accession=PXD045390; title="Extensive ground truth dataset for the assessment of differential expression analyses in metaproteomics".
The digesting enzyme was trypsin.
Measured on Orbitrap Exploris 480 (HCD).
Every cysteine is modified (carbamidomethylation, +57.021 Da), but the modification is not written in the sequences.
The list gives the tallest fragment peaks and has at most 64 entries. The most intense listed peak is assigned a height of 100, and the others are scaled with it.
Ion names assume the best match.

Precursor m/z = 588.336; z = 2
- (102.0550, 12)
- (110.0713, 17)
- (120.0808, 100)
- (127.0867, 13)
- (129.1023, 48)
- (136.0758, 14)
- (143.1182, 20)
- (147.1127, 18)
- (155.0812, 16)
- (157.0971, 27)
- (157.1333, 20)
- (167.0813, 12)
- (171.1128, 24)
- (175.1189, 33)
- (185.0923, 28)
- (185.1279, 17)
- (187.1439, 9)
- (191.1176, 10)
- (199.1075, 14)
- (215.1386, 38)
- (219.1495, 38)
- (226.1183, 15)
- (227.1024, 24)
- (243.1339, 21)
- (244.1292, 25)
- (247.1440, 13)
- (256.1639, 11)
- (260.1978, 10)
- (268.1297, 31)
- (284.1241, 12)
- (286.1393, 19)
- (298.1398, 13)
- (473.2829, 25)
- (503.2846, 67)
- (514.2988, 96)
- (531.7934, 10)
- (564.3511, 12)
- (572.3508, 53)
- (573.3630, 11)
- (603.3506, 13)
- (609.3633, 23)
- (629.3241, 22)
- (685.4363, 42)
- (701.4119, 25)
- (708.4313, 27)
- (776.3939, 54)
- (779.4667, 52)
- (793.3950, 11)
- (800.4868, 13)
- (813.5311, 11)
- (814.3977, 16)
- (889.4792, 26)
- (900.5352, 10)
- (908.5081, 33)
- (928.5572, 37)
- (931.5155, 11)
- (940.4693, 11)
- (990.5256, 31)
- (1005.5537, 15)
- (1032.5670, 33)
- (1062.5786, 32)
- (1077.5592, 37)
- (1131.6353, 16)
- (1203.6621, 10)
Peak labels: y1 +K (147.1127); y2 +L (260.1978); y5 +YSV (609.3633); y6 +V (708.4313); y7 +A (779.4667); y8 +E (908.5081); y9 +P (1005.5537); y9 2+ (503.2846); y10 +G (1062.5786); y10 2+ (531.7934); b2 +LG (171.1128); y1-H2O (129.1023); a2 (143.1182); internal-GPE (284.1241); internal-PEA (298.1398); E immonium (102.0550); Y immonium (136.0758)
Best hit: LGPEAVYSVLK - 99%
Modified residues: none; Chemical formula: C55H90N12O16; Share of listed intensity explained: 27%; Cleavages seen: 8 of 10; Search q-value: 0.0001; Observed mass: 1174.657 Da; Order not fixed by the main ion series: Y7-V9
Likely co-fragmented peptide: IGNDCAVTMVHLIYR, 3+, precursor 587.96. Ions: y1 (175.1189); y4 (564.3511); y5 (701.4119); y7 (931.5155); y8 (1032.5670); y9 (1131.6353)